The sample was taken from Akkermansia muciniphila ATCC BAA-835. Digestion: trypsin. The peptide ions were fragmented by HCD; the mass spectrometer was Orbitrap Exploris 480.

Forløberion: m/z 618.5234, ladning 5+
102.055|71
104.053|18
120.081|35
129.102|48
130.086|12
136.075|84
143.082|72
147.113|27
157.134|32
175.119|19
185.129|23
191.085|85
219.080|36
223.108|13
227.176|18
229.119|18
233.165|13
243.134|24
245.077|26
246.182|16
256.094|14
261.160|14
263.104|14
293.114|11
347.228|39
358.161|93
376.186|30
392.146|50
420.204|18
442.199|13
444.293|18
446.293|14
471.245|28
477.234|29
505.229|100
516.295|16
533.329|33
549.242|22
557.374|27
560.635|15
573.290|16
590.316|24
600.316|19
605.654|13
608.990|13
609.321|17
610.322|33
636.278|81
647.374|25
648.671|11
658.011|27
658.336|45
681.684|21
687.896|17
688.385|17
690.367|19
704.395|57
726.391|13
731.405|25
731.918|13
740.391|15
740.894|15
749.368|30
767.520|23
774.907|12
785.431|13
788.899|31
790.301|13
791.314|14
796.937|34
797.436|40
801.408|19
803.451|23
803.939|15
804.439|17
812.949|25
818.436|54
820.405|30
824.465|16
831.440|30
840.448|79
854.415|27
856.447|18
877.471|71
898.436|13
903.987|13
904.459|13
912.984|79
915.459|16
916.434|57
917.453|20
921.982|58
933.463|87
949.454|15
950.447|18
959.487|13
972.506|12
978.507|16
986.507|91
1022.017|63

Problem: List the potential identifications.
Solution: SMANGLRELKHELLSYEAIDNGNSVTVK
Posterior probability: 0.99

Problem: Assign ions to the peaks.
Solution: 147.113 y1, 246.182 y2, 347.228 y3, 446.293 y4, 533.329 y5, 647.374 y6, 704.395 y7, 818.436 y8, 933.463 y9, 219.080 b2, 740.391 b13^2, 796.937 b14^2, 840.448 b15^2, 560.635 b15^3, 921.982 b16^2, 986.507 b17^2, 658.011 b17^3, 1022.017 b18^2, 681.684 b18^3, 129.102 y1-H2O, 130.086 y1-NH3, 801.408 y8-NH3, 915.459 y9-H2O, 916.434 y9-NH3, 610.322 b11-H2O^2, 831.440 b15-H2O^2, 912.984 b16-H2O^2, 191.085 a2, 157.134 int AI-CO, 185.129 int AI, 227.176 int LL, 229.119 int ID, 243.134 int EL, 293.114 int YE, 477.234 int YEAI, 102.055 imm E, 104.053 imm M, 136.075 imm Y, 740.894 b13^2 M+1, 797.436 b14^2 M+1

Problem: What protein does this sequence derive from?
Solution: beta-galactosidase (Amuc_0824, B2UQC2), residues 854 to 881.